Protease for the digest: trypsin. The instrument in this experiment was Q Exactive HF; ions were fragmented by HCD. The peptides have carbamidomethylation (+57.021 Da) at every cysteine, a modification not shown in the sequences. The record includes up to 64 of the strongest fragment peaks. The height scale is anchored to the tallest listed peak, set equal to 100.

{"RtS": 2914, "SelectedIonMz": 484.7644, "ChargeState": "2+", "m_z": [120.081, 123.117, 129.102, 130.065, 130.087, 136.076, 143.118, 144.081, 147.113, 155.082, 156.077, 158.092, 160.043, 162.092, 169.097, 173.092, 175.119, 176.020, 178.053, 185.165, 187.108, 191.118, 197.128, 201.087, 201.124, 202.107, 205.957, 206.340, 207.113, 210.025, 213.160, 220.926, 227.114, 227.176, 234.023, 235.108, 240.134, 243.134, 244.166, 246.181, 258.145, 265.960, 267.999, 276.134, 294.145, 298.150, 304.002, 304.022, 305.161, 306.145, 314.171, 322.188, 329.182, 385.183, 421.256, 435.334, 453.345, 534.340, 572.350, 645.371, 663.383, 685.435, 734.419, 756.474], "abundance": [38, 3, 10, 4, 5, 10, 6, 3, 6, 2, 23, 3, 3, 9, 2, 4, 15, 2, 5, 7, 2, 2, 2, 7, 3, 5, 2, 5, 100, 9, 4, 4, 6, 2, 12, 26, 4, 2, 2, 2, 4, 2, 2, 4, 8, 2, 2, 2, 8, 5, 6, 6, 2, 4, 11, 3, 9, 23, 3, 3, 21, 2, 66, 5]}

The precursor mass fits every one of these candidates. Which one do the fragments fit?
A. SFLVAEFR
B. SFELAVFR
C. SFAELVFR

The answer is C. b and y ions matched in the spectrum: 4 for A, 5 for B and 8 for C.

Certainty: high
Labelled peaks: 175.119 y1, 322.188 y2, 421.256 y3, 534.340 y4, 663.383 y5, 734.419 y6, 235.108 b2, 306.145 b3, 158.092 y1-NH3, 305.161 y2-NH3, 645.371 y5-H2O, 207.113 a2, 173.092 AE-CO internal, 185.165 LV-CO internal, 201.087 AE internal, 213.160 LV internal, 243.134 EL internal, 314.171 AEL internal, 120.081 Imm-F